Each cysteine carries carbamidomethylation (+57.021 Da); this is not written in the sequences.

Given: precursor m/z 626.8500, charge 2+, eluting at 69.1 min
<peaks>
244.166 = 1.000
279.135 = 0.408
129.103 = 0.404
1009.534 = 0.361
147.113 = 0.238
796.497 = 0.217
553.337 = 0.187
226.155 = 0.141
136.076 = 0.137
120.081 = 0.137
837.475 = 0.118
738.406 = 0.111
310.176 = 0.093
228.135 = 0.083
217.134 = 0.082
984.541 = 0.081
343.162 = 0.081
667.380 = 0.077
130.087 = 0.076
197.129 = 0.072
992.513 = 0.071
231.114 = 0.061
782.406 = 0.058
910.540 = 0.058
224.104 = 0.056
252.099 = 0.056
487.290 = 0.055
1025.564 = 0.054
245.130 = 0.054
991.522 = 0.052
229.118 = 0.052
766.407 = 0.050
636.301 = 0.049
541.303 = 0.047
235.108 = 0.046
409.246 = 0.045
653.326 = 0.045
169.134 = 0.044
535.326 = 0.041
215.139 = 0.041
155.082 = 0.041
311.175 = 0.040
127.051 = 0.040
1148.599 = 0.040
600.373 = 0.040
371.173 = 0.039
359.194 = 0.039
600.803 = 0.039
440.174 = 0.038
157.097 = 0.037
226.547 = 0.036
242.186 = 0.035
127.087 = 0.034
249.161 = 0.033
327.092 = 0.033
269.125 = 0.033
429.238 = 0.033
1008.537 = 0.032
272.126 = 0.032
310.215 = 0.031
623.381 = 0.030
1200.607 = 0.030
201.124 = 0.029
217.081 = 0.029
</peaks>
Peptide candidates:
#1 GGLDNPVIKDPK (prob. 99%)
Mods: none; Theoretical neutral mass: 1251.6823 Da; Error: +2.5 ppm; Share of listed intensity explained: 61%; Backbone bonds with an ion: 8 of 11; From protein: CRISPR system Cms endoribonuclease Csm3 (Ferpe_1552, H9UDM6); Protein positions: 34-45; Specificity: one end was not made by the enzyme; Residues whose order the peaks leave open: G1-L3, P6-V7
Fragment assignments: 129.103: y1-18; 130.087: y1-17; 147.113: y1; 169.134: int PV-28; 197.129: int PV; 201.124: int LD-28; 226.155: y2-18; 228.135: b3; 229.118: int LD; 242.186: int IK; 244.166: y2; 310.215: int PVI; 311.175: int NPV; 343.162: b4; 359.194: y3; 440.174: b5-17; 487.290: y4; 553.337: int PVIKD; 600.373: y5; 636.301: b7-17; 653.326: b7; 766.407: b8; 796.497: y7; 910.540: y8; 991.522: b10-18; 992.513: b10-17; 1008.537: y9-17; 1009.534: b10; 1025.564: y9

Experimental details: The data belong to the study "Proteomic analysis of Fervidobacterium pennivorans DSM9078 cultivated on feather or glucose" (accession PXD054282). The biological source of the sample is Fervidobacterium pennivorans DSM 9078. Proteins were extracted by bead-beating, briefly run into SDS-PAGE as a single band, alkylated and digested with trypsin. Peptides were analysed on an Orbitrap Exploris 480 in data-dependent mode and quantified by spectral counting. Recorded for this sample: strain: DSM 9078; genome: CP003260. Peptides were generated by digestion with trypsin. Source instrument: Orbitrap Exploris 480.